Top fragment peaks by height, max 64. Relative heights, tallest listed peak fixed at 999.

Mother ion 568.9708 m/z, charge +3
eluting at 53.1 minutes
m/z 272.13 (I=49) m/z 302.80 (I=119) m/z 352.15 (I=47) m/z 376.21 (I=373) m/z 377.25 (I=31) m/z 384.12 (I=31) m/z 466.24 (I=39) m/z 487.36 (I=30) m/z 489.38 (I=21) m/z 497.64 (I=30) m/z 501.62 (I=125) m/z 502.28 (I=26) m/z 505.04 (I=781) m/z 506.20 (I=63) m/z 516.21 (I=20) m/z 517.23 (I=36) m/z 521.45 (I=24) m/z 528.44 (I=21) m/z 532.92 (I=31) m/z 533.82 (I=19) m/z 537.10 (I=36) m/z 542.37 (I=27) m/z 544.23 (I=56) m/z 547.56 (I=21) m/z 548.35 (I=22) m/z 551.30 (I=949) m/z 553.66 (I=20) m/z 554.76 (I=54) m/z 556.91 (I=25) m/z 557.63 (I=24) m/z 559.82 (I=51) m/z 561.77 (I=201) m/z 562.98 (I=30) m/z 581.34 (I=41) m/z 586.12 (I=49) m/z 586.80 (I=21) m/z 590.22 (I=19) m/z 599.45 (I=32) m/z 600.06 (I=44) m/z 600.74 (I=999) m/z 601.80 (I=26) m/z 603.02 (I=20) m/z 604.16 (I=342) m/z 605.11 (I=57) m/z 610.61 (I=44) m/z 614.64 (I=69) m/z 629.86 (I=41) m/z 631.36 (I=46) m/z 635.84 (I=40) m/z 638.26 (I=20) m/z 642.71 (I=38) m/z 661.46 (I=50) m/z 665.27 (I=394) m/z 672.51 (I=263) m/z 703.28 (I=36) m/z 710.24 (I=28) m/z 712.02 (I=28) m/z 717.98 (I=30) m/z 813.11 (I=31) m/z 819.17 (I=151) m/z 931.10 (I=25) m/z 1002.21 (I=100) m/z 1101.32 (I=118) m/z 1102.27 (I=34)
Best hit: AAQLC[Carbamidomethyl]GAGMAAVVEK[TMT6plex] - 99%
Mods: carbamidomethylation on C5 and a TMT 6/10/11-plex tag on K15; Cleavages seen: 8 of 14; Protein: Hexokinase-1 (Hk1, P17710); Residues: 886-900; Measured neutral mass: 1703.891 Da
Fragment matches:
* 302.80 = y3++
* 376.21 = y1
* 377.25 = y1 iso1
* 384.12 = b4
* 501.62 = b11++
* 505.04 = y2
* 506.20 = y2 iso1
* 517.23 = y8++
* 551.30 = b12++
* 581.34 = y10++
* 600.74 = b13++
* 604.16 = y3
* 605.11 = y3 iso1
* 665.27 = b14++
* 703.28 = y4
* 931.10 = b10
* 1002.21 = b11
* 1101.32 = b12
* 1102.27 = b12 iso1

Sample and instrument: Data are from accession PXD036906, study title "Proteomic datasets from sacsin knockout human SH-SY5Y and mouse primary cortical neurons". Sample species: Mus musculus. Digest: trypsin. Precursor fragmentation: CID. MS2 resolution: low (0.5 m/z tolerance).